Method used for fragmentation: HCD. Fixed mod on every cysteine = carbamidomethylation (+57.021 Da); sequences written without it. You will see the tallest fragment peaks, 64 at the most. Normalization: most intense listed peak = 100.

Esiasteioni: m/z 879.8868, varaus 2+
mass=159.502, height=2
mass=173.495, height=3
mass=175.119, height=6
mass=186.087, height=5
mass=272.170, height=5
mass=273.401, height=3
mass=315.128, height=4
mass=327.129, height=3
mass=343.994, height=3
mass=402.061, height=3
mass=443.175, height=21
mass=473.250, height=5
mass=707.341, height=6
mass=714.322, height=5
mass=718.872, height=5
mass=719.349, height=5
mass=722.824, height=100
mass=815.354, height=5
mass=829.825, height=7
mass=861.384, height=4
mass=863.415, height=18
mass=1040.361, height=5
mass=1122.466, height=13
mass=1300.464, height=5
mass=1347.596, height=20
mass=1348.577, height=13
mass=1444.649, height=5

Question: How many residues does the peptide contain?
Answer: A total of 16 residues.

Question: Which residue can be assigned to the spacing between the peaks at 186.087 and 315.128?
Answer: It works out to 129.041, which fits glutamate (E) (residue mass 129.043).

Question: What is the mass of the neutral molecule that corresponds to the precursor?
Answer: From (m/z − 1.00728) × 2 we get 1757.759 Da.

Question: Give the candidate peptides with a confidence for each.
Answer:
1. ANEPPQDEGNSFNSPR: 99%

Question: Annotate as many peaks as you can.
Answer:
y1	175.119
b2	186.087
y2	272.170
b3	315.128
y4	473.250
y6	707.341
y13-NH3^2	714.322
y13^2	722.824
y8-NH3	861.384
y10	1122.466
y12	1347.596
y13	1444.649